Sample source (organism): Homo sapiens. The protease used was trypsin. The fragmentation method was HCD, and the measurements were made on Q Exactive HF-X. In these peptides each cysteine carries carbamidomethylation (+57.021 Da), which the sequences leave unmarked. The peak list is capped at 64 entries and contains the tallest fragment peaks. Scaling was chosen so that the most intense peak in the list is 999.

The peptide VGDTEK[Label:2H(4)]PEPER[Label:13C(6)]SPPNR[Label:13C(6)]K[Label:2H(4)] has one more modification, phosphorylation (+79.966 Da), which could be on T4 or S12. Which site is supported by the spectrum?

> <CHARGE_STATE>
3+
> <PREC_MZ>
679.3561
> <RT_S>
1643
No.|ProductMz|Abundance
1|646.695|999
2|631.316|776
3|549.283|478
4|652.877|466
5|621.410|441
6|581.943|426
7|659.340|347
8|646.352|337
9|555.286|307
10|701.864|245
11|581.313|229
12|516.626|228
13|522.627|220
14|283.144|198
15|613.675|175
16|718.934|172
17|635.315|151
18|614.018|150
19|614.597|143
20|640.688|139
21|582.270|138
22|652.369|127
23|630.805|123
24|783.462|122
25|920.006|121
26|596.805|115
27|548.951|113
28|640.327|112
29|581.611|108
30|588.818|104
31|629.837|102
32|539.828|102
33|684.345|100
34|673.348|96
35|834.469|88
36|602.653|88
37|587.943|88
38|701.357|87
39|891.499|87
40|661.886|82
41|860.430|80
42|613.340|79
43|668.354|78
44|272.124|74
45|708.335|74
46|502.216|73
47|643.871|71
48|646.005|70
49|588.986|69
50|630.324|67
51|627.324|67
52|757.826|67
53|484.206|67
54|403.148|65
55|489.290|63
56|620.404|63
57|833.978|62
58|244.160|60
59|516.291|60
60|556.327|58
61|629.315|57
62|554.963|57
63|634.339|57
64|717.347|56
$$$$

Take y9^2 at 588.818, y11^2 at 701.864 and b8 at 860.430: this evidence fits S12 and not T4. The peptide is VGDTEK[Label:2H(4)]PEPER[Label:13C(6)]S[Phospho]PPNR[Label:13C(6)]K[Label:2H(4)]; the site is S12.

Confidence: secure
Peak identities: b3 (272.124), int(GDTE) (403.148), b5-H2O (484.206), b5 (502.216), y9-H3PO4^2 (539.828), y9^2 (588.818), y14^3 (588.986), y5 (621.410), y15^3 (627.324), b6 (634.339), precursor-H3PO4^3 (646.695), y11-H3PO4^2 (652.877), b12-H3PO4^2 (659.340), precursor-H2O^3 (673.348), y11^2 (701.864), b12^2 (708.335), y12-H3PO4^2 (718.934), y13-H3PO4^2 (783.462), y14-H3PO4^2 (833.978), b8 (860.430), y15-H3PO4^2 (891.499), y16-H3PO4^2 (920.006)